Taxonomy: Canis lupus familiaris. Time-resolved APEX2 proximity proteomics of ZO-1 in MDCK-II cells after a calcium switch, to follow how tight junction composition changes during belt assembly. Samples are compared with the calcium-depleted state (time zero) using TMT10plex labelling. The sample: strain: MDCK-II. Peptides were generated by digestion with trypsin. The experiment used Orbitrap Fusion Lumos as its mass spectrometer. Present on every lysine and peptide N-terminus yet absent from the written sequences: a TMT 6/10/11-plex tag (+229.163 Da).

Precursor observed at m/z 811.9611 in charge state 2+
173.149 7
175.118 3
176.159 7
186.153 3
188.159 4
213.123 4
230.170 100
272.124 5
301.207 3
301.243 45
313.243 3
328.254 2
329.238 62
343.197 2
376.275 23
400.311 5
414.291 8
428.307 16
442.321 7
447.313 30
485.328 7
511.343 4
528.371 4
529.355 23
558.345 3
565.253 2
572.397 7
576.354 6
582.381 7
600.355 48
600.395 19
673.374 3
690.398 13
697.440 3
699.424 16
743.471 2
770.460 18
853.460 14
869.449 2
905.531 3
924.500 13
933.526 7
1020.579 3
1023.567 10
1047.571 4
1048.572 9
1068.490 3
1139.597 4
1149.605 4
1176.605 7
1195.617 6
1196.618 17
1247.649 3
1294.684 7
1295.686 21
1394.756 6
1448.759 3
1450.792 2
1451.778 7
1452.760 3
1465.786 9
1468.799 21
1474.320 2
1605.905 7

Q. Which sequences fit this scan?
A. VVGDVAYNEAK
Probability correct: 0.99

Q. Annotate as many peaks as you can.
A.
mz,ion
230.170,tag ion
272.124,int. VGD
301.243,a1
329.238,b1
376.275,y1
400.311,a2
428.307,b2
447.313,y2
485.328,b3
558.345,y3-H2O
576.354,y3
600.355,b4
673.374,y4-NH3
690.398,y4
699.424,b5
770.460,b6
853.460,y5
905.531,a7
924.500,y6
933.526,b7
1023.567,y7
1047.571,b8
1176.605,b9
1195.617,y9
1247.649,b10
1294.684,y10

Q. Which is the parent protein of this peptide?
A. C-1-tetrahydrofolate synthase, cytoplasmic (MTHFD1, A0A8C0QKM5), residues 322 to 332.

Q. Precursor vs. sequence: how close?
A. That is an error of -0.3 ppm, since the calculated m/z is 811.9613.